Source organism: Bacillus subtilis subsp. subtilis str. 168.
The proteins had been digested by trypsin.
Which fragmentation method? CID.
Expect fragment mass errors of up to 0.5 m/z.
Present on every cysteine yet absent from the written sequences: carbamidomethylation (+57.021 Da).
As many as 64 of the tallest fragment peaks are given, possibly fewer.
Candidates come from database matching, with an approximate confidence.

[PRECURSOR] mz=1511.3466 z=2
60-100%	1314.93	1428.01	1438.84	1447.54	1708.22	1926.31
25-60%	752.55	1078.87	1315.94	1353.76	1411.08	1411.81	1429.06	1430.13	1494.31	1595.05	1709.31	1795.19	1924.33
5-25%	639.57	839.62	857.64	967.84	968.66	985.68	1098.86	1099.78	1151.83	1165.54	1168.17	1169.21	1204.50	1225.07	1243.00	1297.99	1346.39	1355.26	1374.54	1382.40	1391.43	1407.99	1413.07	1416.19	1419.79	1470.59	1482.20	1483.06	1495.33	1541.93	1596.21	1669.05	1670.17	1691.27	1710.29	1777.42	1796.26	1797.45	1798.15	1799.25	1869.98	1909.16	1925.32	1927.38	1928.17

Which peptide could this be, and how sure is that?
LAGGKLVLSKEGAEQIISEIQNQLQNLK
Probability: 0.99

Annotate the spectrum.
b(7) at 639.57, b(8) at 752.55, b(9) or y(7)-H2O at 839.62, y(7) at 857.64, b(10) at 967.84, y(8) at 985.68, b(11)-H2O at 1078.87, y(9) at 1098.86, y(9) isotope at 1099.78, b(23)++ at 1204.50, b(13) at 1225.07, y(11) at 1314.93, y(11) isotope at 1315.94, y(12) at 1428.01, y(12) isotope at 1429.06, b(16) at 1595.05, b(16) isotope at 1596.21, y(14) at 1669.05, y(14) isotope at 1670.17, b(17) at 1708.22, b(17) isotope at 1709.31, b(18) at 1795.19, b(18) isotope at 1796.26, y(15) at 1798.15, y(17)-NH3 at 1909.16, b(19) at 1924.33, b(19) isotope at 1925.32, y(17) at 1926.31, y(17) isotope at 1927.38

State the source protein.
Transition state regulatory protein AbrB (abrB, P08874), residues 69 to 96.